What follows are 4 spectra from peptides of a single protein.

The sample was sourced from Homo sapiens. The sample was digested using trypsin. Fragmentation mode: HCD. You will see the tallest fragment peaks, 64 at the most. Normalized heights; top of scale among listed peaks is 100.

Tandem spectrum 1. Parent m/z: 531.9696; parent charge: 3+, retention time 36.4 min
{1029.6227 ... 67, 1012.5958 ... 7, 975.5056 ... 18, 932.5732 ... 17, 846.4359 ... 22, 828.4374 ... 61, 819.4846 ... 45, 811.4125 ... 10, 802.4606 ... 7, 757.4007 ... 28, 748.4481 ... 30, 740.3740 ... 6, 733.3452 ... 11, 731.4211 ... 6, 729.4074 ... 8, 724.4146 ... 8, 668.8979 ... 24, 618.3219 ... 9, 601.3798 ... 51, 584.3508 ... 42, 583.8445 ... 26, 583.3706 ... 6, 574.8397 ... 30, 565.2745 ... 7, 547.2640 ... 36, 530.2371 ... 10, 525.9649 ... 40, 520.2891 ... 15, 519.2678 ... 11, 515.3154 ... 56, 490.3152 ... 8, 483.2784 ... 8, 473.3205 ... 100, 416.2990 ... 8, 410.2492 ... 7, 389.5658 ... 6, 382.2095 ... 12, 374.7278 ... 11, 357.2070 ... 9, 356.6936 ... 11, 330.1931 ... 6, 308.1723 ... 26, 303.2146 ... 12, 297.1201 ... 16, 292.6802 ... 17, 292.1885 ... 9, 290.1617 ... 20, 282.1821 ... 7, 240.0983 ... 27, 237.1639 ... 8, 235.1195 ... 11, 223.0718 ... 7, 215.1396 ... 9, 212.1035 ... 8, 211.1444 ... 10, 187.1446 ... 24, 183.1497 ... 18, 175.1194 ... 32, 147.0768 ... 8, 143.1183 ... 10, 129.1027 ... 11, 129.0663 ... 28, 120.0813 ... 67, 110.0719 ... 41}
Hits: {"EQGIHPLAFQGLKR": "high"}
Annotated peaks:
473.3205,y4
1029.6227,y9
120.0813,F immonium
828.4374,b8-H2O
515.3154,y9++
601.3798,y5
819.4846,y7
584.3508,y5-NH3
110.0719,H immonium
525.9649,p-H2O+++
547.2640,b5-H2O
175.1194,y1
748.4481,y6
757.4007,b7-H2O
240.0983,b2-H2O
308.1723,internal GIH
583.8445,y10++
668.8979,y12++
975.5056,b9-H2O
183.1497,internal PL-CO
292.6802,y5-NH3++
932.5732,y8
297.1201,b3-H2O
303.2146,y2
235.1195,internal HP
374.7278,y6++
211.1444,internal PL
416.2990,y3
237.1639,y4++
724.4146,y13-NH3++
282.1821,internal PLA
410.2492,y7++
802.4606,y7-NH3
1012.5958,y9-NH3
565.2745,b5
731.4211,y6-NH3

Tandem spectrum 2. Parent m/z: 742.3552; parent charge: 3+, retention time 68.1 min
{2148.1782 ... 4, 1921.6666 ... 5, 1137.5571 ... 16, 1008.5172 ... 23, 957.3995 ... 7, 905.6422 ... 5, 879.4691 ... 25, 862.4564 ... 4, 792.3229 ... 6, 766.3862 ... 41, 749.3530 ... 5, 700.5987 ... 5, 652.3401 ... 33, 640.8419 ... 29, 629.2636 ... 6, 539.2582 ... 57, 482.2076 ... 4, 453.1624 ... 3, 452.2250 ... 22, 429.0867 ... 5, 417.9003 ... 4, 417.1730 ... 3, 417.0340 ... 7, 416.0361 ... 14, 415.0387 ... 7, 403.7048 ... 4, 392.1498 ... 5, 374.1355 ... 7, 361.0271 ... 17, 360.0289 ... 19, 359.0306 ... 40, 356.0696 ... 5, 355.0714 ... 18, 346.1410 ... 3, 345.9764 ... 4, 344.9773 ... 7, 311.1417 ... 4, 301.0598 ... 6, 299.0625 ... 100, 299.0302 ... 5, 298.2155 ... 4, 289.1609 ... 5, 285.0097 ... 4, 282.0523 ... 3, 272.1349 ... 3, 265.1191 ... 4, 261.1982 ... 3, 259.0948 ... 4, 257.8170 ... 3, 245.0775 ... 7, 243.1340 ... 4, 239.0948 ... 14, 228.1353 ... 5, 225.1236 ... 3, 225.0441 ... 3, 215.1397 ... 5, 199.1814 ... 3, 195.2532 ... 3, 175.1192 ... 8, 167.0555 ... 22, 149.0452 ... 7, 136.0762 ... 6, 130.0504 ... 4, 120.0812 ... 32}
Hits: {"EDFATTYFLEELNLSYNR": "high"}
Annotated peaks:
539.2582,y4
766.3862,y6
652.3401,y5
120.0812,F immonium
879.4691,y7
1008.5172,y8
452.2250,y3
1137.5571,y9
175.1192,y1
374.1355,b3-H2O
245.0775,b2
957.3995,b8-H2O
136.0762,Y immonium
392.1498,b3
228.1353,internal LN
215.1397,internal LE-CO
289.1609,y2
749.3530,y6-NH3
265.1191,internal TY
311.1417,internal YF
259.0948,internal EE
243.1340,internal LE
272.1349,y2-NH3
225.1236,internal LE-H2O

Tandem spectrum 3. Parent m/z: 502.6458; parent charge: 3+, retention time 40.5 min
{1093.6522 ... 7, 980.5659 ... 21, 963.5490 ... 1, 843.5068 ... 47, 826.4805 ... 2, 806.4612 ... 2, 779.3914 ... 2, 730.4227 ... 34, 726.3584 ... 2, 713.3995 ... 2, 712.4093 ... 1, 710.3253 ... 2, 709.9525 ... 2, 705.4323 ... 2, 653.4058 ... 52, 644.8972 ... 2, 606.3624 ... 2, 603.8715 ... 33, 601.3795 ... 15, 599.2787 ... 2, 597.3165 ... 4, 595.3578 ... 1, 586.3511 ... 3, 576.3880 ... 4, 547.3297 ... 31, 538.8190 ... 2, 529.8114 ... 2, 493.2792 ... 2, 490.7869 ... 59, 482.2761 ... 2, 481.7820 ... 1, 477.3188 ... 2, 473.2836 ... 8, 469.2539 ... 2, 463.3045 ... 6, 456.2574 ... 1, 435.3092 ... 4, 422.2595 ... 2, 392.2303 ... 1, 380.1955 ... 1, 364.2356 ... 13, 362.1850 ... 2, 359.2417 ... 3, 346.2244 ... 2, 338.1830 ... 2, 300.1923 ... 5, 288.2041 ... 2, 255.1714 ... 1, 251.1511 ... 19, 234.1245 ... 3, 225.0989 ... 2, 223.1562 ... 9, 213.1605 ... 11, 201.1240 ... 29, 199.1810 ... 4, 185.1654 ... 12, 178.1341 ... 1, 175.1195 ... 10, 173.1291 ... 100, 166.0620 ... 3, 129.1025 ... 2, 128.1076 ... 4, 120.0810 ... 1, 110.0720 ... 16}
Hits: {"SLVLLHLEKNAIR": "high"}
Annotated peaks:
173.1291,a2
490.7869,y8++
653.4058,y11++
843.5068,y7
730.4227,y6
603.8715,y10++
547.3297,y9++
201.1240,b2
980.5659,y8
251.1511,internal LH
110.0720,H immonium
601.3795,y5
364.2356,internal LLH
185.1654,internal LV-CO
213.1605,internal LV
175.1195,y1
223.1562,internal LH-CO
473.2836,y4
1093.6522,y9
463.3045,internal VLLH
300.1923,b3
359.2417,y3
644.8972,y11-NH3++
482.2761,y8-NH3++
422.2595,y7++
288.2041,y2
826.4805,y7-NH3
713.3995,y6-NH3
362.1850,internal HLE-H2O
709.9525,y12++
538.8190,y9-NH3++
477.3188,internal LLHL
493.2792,internal LHLE
456.2574,y4-NH3
380.1955,internal HLE
595.3578,y10-NH3++
963.5490,y8-NH3
712.4093,y6-H2O
481.7820,y8-H2O++

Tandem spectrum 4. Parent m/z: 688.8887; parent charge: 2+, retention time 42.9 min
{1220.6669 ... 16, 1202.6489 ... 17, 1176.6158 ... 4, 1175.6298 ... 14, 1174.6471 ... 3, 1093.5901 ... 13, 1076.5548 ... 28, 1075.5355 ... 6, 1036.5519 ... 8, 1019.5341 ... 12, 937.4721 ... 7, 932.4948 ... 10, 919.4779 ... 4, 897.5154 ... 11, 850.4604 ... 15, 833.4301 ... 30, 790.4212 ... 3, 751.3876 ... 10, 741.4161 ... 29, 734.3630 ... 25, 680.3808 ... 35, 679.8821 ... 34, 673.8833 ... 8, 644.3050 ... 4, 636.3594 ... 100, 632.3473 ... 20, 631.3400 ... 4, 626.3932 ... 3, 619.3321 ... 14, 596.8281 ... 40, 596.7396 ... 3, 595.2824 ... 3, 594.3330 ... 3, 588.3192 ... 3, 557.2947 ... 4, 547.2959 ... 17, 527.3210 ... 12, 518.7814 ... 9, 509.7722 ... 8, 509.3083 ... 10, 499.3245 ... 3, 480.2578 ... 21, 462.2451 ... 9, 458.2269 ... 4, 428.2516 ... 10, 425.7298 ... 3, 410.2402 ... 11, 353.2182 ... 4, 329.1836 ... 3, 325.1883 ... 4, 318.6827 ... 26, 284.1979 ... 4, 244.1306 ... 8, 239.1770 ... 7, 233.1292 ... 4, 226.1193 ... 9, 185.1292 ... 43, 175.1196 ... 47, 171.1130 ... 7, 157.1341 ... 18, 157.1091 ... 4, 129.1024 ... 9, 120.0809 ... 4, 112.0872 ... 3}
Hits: {"LAVGSVVDSAFRR": "high"}
Annotated peaks:
636.3594,y5
175.1196,y1
185.1292,b2
596.8281,y11++
680.3808,p-NH3++
679.8821,p-H2O++
833.4301,y7-NH3
741.4161,b8
1076.5548,y10-NH3
734.3630,y6-NH3
632.3473,y12++
157.1341,a2
547.2959,y10++
1202.6489,b12
850.4604,y7
619.3321,y5-NH3
1175.6298,y11-NH3
1019.5341,y9-NH3
527.3210,b6
410.2402,b5-H2O
428.2516,b5
932.4948,y8-NH3
751.3876,y6
509.3083,b6-H2O
518.7814,y9++
462.2451,internal SAFR
226.1193,internal VGS-H2O
509.7722,y9-H2O++
244.1306,internal VGS
1036.5519,y9
171.1130,internal AV
284.1979,b3
120.0809,F immonium
157.1091,y1-H2O
626.3932,b7
112.0872,R-NH3 immonium
425.7298,y7++
588.3192,y11-NH3++
1174.6471,y11-H2O
499.3245,a6

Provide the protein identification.
Podocan (PODN, Q7Z5L7).

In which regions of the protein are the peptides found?
SLVLLHLEKNAIR (310-322), EQGIHPLAFQGLKR (347-360), EDFATTYFLEELNLSYNR (398-415), LAVGSVVDSAFRR (558-570).

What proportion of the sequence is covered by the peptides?
Together they cover 58 out of 613 residues (9%).